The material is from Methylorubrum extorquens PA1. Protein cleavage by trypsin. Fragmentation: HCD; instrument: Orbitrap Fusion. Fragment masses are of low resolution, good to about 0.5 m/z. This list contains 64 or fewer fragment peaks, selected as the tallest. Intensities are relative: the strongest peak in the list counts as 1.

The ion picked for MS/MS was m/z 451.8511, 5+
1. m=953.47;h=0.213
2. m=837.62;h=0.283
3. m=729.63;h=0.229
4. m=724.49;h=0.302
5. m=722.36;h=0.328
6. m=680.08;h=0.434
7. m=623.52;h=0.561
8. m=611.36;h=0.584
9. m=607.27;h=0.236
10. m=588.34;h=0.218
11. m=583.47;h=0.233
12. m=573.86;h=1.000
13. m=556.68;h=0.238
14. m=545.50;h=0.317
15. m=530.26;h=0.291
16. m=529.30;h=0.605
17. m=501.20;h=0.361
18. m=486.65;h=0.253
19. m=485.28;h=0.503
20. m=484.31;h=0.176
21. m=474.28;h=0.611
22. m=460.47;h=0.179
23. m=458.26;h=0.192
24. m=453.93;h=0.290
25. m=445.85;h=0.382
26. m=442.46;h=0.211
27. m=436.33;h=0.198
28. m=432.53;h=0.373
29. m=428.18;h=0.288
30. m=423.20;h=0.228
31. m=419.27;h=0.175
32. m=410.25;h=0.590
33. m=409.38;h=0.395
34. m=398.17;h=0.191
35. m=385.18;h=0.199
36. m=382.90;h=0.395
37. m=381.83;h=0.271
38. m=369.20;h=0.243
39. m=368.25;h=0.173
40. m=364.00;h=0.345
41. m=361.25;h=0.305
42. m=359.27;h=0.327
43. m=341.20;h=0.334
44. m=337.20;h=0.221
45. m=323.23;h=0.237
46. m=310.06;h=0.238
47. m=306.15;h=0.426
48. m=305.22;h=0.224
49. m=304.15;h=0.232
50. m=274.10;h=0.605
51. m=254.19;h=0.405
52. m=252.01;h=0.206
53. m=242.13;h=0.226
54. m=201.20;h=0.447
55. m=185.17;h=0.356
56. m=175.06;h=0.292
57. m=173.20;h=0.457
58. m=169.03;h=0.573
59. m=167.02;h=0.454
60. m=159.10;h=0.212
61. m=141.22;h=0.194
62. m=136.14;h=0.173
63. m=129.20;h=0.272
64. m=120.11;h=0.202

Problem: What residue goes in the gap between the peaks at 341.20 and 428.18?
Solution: Difference 86.98, in line with serine (S) (residue mass 87.03).

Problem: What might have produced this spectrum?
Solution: RPSSTPATVLVGHDLIHAEVR
Certainty: 0.99

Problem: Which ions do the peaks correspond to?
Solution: a(1) (129.20), y(1) (175.06), b(2) (254.19), y(2) (274.10), y(5)^2 (306.15), b(3)-H2O (323.23), b(3) (341.20), y(10)^3 (382.90), y(7)^2 (419.27), b(4) (428.18), y(12)^3 (453.93), y(4) (474.28), y(13)^3 (486.65), b(5) (529.30), y(9)^2 (545.50), y(10)^2 (573.86), y(5) (611.36), y(11)^2 (623.52), y(12)^2 (680.08), y(6) (724.49), y(13)^2 (729.63), y(7) (837.62)

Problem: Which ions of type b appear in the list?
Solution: b2, b3, b4 and b5.